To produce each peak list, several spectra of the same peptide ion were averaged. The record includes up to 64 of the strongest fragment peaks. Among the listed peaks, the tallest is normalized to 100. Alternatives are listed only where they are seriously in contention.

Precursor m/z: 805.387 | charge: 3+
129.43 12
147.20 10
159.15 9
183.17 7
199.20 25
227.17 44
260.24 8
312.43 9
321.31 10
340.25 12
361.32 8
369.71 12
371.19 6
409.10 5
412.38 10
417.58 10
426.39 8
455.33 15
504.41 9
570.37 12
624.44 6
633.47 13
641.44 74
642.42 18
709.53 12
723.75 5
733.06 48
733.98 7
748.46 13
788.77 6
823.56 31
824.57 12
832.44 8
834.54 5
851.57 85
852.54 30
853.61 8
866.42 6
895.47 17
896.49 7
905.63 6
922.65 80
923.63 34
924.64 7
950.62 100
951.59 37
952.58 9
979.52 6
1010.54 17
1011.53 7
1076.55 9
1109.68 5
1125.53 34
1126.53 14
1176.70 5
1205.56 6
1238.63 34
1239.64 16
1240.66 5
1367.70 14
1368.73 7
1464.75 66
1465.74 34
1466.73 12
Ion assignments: y1 +K at 147.20 | y2 +L at 260.24 | y4 +DE at 504.41 | y5 +E at 633.47 | y6 +D at 748.46 | y7 +F at 895.47 | y8 +D at 1010.54 | y9 +D at 1125.53 | y10 +I at 1238.63 | y11 +E at 1367.70 | y12 +P at 1464.75 | y12^2 at 733.06 | b6 at 641.44 | b6^2 at 321.31 | b7^2 +P at 369.71 | b8 +L at 851.57 | b8^2 at 426.39 | b9 +V at 950.62 | b11 +PE at 1176.70 | b6-17 at 624.44 | b6-18^2 at 312.43 | a8 at 823.56 | a9 at 922.65 | b6 M+1 at 642.42 | b8 M+1 at 852.54 | y7 M+1 at 896.49 | b9 M+1 at 951.59 | y8 M+1 at 1011.53 | y9 M+1 at 1126.53 | y10 M+1 at 1239.64 | y11 M+1 at 1368.73 | y12 M+1 at 1465.74
Best hit: RQQNGGPLVPEIDDFDEDELK [99%]
Chemical formula: C103H160N28O39
Calculated monoisotopic mass: 2413.1397 Da
Matched intensity: 72%

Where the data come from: Species: Zea mays. Peptide fragmentation: HCD. MS2 resolution: low (0.5 m/z tolerance).